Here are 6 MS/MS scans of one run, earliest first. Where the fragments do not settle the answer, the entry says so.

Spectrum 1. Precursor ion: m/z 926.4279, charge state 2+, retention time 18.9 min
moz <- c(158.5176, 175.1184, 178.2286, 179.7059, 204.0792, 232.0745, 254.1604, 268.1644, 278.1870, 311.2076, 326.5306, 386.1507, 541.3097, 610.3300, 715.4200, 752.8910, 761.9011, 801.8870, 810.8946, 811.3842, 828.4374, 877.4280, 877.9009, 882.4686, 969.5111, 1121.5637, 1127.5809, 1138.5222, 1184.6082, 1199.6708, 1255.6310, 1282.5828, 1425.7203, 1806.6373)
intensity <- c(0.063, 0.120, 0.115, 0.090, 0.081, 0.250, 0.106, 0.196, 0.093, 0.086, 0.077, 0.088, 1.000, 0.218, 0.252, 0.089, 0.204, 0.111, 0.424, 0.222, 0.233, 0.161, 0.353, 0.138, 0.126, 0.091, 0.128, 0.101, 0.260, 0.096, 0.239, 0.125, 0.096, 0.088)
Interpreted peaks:
175.1184: y1
204.0792: a2
232.0745: b2
268.1644: int. PGL
386.1507: b4
541.3097: y5
610.3300: y6-H3PO4
761.9011: y17-H3PO4^2
801.8870: y17-H2O^2
810.8946: y17^2
877.4280: precursor-H3PO4^2
882.4686: y9-H3PO4
969.5111: y10-H3PO4
1127.5809: y12-H3PO4
1138.5222: y11
1184.6082: y13-H3PO4
1255.6310: y14-H3PO4
1282.5828: y13
1425.7203: y16-H3PO4
Leading candidate: AC[Carbamidomethyl]PGLAGSASGSKS[Phospho]PPATR (95%)
Protein's organism: Mus musculus; Order taken from the database: A1-C2, P3-G4, L5-A6, G7-S8, A9-S14, P15-T18

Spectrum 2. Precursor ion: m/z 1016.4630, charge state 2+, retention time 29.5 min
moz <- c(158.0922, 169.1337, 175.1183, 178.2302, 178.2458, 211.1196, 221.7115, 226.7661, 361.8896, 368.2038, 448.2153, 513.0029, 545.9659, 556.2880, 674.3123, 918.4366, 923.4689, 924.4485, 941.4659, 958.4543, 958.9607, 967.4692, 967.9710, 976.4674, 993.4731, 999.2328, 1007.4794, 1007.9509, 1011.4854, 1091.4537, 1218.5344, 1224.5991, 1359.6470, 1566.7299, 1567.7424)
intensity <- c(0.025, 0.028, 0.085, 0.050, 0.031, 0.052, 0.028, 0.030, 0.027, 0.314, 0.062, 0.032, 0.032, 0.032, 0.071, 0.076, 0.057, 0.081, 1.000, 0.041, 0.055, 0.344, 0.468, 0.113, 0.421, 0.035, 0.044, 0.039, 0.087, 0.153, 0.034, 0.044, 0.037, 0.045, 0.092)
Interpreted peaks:
158.0922: y1-NH3
175.1183: y1
211.1196: b2-NH3
368.2038: b4-H3PO4
448.2153: y4
674.3123: y6
923.4689: y9-H2O
924.4485: y9-NH3
941.4659: y9
967.4692: precursor-H3PO4^2
967.9710: precursor-H3PO4^2+i
993.4731: b11-H3PO4
1007.9509: precursor-NH3^2
1091.4537: b11
1224.5991: y12
1566.7299: y16
Leading candidate: ARAS[Phospho]PSASPADPGLPEGSER (85%)
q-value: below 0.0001; Protein's organism: Mus musculus; Order taken from the database: A1-S4, P5-S8, P9-D11, P12-L14, P15-E16, G17-E19

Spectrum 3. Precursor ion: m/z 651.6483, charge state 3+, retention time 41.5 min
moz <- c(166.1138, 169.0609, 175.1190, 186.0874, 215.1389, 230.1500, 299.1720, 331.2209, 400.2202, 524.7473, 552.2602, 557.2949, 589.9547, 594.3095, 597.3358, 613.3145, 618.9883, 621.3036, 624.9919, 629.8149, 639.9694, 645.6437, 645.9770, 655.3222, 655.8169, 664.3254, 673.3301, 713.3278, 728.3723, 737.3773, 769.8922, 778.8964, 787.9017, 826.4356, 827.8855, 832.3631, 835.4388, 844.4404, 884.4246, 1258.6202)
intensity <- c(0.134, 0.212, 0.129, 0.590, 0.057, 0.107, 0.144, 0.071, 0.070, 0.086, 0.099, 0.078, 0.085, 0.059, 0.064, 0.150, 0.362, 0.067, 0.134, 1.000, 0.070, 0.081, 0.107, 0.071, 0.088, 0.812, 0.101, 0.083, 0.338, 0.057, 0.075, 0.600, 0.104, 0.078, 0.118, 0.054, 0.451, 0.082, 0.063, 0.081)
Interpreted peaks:
166.1138: y2^2
169.0609: b2-NH3
175.1190: y1
186.0874: b2
215.1389: int. LT
230.1500: int. TK
299.1720: b3
331.2209: y2
400.2202: b4
524.7473: y8^2
552.2602: y13^3
589.9547: y14^3
597.3358: b6-H3PO4
618.9883: precursor-H3PO4^3
621.3036: y10-NH3^2
629.8149: y10^2
645.6437: precursor-H2O^3
645.9770: precursor-NH3^3
664.3254: y11-H3PO4^2
728.3723: y12-H3PO4^2
778.8964: y13-H3PO4^2
827.8855: y13^2
832.3631: y6-NH3
835.4388: y14-H3PO4^2
884.4246: y14^2
1258.6202: y10
Leading candidate: GQLTKS[Phospho]PLAQMEEERR (99%)
Protein's organism: Mus musculus; Order taken from the database: G1-Q2, K5-S6, P7-L8, A9-E14

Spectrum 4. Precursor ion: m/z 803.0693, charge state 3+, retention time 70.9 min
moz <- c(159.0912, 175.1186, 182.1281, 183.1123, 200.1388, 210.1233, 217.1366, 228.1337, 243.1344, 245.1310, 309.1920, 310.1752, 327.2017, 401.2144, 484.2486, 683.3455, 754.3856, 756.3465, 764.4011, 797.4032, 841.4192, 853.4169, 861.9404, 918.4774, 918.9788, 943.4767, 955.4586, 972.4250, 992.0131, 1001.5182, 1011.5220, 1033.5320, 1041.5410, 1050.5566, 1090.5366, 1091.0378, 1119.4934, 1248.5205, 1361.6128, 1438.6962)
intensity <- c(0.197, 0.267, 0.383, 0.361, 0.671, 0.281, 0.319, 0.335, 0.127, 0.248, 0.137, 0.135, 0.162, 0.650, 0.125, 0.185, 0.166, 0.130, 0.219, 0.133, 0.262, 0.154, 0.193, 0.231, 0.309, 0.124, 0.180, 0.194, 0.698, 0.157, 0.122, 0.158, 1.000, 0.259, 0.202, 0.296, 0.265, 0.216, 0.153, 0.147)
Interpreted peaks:
159.0912: Imm-W
175.1186: y1
200.1388: a2
210.1233: b2-H2O
228.1337: b2
309.1920: b3-H2O
310.1752: b3-NH3
327.2017: b3
401.2144: y3
484.2486: y4-H3PO4
683.3455: y6-H3PO4
754.3856: y7-H3PO4
841.4192: y8-H3PO4
861.9404: y15-H3PO4^2
918.4774: y16-H3PO4^2
918.9788: y16-H3PO4^2+i
955.4586: y9-H3PO4
992.0131: y17-H3PO4^2
1041.5410: y18-H3PO4^2
1090.5366: y18^2
1091.0378: y18^2+i
1438.6962: y13-H3PO4
Leading candidate: QVVFLQRPVTWNSAAQT[Phospho]PER (99%)
Protein's organism: Mus musculus; Order taken from the database: Q1-V2, F4-T17, P18-E19

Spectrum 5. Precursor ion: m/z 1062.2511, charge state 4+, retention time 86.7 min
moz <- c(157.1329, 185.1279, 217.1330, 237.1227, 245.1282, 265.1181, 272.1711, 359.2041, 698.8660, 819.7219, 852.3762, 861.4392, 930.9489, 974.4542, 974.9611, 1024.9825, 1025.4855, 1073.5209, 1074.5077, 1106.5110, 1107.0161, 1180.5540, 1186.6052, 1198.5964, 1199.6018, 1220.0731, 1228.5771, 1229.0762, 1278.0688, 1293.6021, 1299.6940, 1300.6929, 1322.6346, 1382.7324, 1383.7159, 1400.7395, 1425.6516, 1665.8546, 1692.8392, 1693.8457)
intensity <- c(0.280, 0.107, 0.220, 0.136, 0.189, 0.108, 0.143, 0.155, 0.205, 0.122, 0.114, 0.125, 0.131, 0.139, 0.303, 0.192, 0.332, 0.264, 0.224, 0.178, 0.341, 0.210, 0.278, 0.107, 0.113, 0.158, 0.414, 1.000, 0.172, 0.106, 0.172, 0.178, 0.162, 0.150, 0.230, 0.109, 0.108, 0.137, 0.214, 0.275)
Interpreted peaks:
157.1329: a2
185.1279: b2
217.1330: int. PF-CO
237.1227: int. TY-CO
245.1282: int. PF
265.1181: int. TY
272.1711: y2
698.8660: y12-H3PO4^2
861.4392: b7
930.9489: y16-H3PO4^2
974.4542: y17-H3PO4^2
974.9611: y17-H3PO4^2+i
1024.9825: y18-H3PO4^2
1025.4855: y18-H3PO4^2+i
1073.5209: b9
1106.5110: y19-H3PO4^2
1107.0161: y19-H3PO4^2+i
1186.6052: b10
1228.5771: y21-H3PO4^2
1229.0762: y21-H3PO4^2+i
1299.6940: b11
1300.6929: b11+i
1382.7324: b12-H2O
1383.7159: b12-NH3
1400.7395: b12
1692.8392: b14
1693.8457: b14+i
Leading candidate: AIYDIERPDLITYEPFYTSGYEDKQERQSLGES[Phospho]PR (45%) or AIYDIERPDLITYEPFYTSGYEDKQERQS[Phospho]LGESPR (40%)
Too few site-determining ions to place the modification firmly.
Protein's organism: Mus musculus

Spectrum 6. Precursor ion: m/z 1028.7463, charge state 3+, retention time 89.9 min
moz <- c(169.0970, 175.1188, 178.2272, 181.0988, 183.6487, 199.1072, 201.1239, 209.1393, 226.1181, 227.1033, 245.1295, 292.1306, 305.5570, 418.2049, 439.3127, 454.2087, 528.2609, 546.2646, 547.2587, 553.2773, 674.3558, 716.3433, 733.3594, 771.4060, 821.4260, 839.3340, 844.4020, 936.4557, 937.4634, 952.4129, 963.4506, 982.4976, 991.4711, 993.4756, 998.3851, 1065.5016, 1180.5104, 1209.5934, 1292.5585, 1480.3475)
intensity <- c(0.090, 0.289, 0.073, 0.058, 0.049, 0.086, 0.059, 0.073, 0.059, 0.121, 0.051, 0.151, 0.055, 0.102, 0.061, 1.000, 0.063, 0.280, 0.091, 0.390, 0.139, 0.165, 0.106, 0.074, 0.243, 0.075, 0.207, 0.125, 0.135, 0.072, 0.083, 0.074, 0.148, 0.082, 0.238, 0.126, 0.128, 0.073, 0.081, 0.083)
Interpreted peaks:
175.1188: y1
418.2049: y3
528.2609: y4-H2O
546.2646: y4
674.3558: y5
821.4260: y6
936.4557: y7
937.4634: y7+i
1065.5016: y8
1180.5104: y9
1292.5585: y10-NH3
Leading candidate: FGIHVYQFPEC[Carbamidomethyl]DS[Phospho]DEDEDFKQQDR (75%) or FGIHVY[Phospho]QFPEC[Carbamidomethyl]DSDEDEDFKQQDR (15%)
Too few site-determining ions to place the modification firmly.

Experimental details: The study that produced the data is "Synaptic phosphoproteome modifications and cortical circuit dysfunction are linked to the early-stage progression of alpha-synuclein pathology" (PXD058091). Species of origin: Mus musculus. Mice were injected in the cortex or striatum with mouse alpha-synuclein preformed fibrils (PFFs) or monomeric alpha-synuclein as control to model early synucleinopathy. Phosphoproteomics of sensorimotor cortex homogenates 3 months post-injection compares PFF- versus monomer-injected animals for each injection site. Recorded for this sample: strain: C57; material: sensorimotor cortex homogenate; treatment: alpha-synuclein preformed fibrils; time: 3 months post-injection; extract: phosphopeptide enrichment (PolyMAC). Digestion: trypsin. Fragmentation by HCD; spectra measured on Orbitrap Fusion Lumos.